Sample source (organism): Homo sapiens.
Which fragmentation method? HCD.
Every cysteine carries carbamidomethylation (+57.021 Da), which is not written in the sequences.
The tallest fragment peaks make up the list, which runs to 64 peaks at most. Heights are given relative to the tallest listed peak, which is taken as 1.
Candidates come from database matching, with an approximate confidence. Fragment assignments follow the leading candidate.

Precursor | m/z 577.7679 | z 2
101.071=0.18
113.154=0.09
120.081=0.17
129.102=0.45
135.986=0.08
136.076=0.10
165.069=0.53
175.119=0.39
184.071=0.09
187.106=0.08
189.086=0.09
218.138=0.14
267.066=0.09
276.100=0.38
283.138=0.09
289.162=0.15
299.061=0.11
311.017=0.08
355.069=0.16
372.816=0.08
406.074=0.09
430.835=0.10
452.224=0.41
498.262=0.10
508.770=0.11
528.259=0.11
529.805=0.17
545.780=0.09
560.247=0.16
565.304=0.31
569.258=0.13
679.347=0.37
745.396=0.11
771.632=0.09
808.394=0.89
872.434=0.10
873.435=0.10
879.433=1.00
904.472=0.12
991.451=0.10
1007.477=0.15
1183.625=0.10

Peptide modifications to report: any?
Modified: yes (oxidation on M1).

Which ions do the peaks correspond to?
- y1 +R, 175.119
- y2 +N, 289.162
- y3 +Y, 452.224
- y4 +I, 565.304
- y5 +N, 679.347
- y6 +E, 808.394
- y7 +A, 879.433
- y8 +Q, 1007.477
- b2 +M[Oxidation]Q, 276.100
- b3-CH4SO, 283.138
- precursor-NH3++, 569.258
- Imm-Q, 101.071
- Imm-Y, 136.076

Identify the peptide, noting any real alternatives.
M[Oxidation]QAENIYNR
Chance of being right: 99%

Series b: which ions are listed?
b2.

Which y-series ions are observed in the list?
y1, y2, y3, y4, y5, y6, y7 and y8.

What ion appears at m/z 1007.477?
The ion y8 gives the peak at m/z 1007.477; it corresponds to the last 8 residues (QAENIYNR), charge 1+.

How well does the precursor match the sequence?
The theoretical m/z is 577.7666, which gives an error of +2.3 ppm.